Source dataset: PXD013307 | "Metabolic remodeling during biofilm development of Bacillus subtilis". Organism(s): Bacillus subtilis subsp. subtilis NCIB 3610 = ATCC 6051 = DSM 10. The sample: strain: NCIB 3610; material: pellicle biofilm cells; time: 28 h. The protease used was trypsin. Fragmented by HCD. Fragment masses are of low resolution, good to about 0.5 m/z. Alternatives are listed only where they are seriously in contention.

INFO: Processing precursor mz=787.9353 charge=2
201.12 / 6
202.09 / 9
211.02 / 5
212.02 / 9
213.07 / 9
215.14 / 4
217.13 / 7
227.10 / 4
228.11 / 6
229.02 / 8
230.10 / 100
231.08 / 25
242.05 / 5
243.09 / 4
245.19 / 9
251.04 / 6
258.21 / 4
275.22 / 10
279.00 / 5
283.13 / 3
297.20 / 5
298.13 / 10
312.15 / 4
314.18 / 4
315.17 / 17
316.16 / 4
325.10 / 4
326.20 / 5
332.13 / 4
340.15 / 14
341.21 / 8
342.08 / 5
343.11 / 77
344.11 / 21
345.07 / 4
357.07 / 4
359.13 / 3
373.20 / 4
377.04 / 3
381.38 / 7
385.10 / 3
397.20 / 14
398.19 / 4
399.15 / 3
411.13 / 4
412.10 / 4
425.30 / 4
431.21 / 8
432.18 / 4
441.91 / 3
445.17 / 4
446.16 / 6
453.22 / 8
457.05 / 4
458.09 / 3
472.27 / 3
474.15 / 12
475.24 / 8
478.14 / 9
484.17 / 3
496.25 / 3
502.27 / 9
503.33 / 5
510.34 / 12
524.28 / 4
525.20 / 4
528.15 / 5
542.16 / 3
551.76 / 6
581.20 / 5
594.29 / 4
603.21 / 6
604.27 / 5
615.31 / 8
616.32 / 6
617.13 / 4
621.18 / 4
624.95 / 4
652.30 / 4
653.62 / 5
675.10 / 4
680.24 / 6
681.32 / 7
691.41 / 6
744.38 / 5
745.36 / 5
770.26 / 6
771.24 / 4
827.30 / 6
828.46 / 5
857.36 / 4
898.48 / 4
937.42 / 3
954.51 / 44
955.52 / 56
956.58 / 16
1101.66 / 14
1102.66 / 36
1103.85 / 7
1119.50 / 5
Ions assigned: {"y(2)": 275.22, "y(4)": 431.21, "y(5)": 502.27, "y(6)": 615.31, "y(7)": 744.38, "y(9)": 954.51, "y(10)": 1101.66, "b(2)": 230.10, "b(3)": 343.11, "b(4)": 474.15, "b(5)": 621.18, "b(2)-H2O": 212.02, "b(2)-NH3": 213.07, "b(3)-H2O": 325.10, "b(4)-NH3": 457.05, "b(5)-H2O": 603.21, "a(2)": 202.09, "a(3)": 315.17, "a(4)": 446.16}
Top candidate: DNIMFPLEIAGVKK [secure, 98%]
Cleavages seen: 9 of 13
Species: Bacillus subtilis
Observed mass: 1573.856 Da
Order not shown by the fragments: D1-N2, P6-L7, G11-V12